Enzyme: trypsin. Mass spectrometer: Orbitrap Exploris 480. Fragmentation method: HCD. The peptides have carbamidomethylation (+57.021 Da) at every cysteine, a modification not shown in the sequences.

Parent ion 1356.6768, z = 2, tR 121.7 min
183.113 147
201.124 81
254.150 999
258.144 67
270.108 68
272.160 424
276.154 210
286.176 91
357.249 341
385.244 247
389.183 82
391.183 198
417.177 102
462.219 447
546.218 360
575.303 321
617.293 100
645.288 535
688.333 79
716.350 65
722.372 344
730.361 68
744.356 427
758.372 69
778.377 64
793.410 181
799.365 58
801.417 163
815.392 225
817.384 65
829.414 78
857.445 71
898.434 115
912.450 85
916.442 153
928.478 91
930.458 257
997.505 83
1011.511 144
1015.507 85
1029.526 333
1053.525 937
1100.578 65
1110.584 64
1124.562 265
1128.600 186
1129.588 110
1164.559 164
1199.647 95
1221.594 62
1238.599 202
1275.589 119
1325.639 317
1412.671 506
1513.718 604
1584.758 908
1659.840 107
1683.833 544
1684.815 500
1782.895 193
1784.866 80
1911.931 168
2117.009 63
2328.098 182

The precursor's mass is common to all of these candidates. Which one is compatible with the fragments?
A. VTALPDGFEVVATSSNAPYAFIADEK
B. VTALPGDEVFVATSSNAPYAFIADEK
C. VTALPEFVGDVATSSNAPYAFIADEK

Result: A, VTALPDGFEVVATSSNAPYAFIADEK.

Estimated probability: 99%
Peak annotations: b2-H2O at 183.113, b2 at 201.124, b3-H2O at 254.150, y2-H2O at 258.144, int. PDG at 270.108, b3 at 272.160, y2 at 276.154, int. TAL at 286.176, a4 at 357.249, b4 at 385.244, y3 at 391.183, int. PDGF at 417.177, y4 at 462.219, int. PDGFE at 546.218, y5 at 575.303, int. PDGFEV at 645.288, y6 at 722.372, y7 at 793.410, b8 at 801.417, b9-H2O at 912.450, b9 at 930.458, b10-H2O at 1011.511, b10 at 1029.526, y9 at 1053.525, b11-H2O at 1110.584, y10 at 1124.562, b11 at 1128.600, y22^2+ at 1164.559, y11 at 1238.599, y12 at 1325.639, y13 at 1412.671, y14 at 1513.718, y15 at 1584.758, b17 at 1659.840, y16 at 1683.833, y17 at 1782.895, y18 at 1911.931, y22 at 2328.098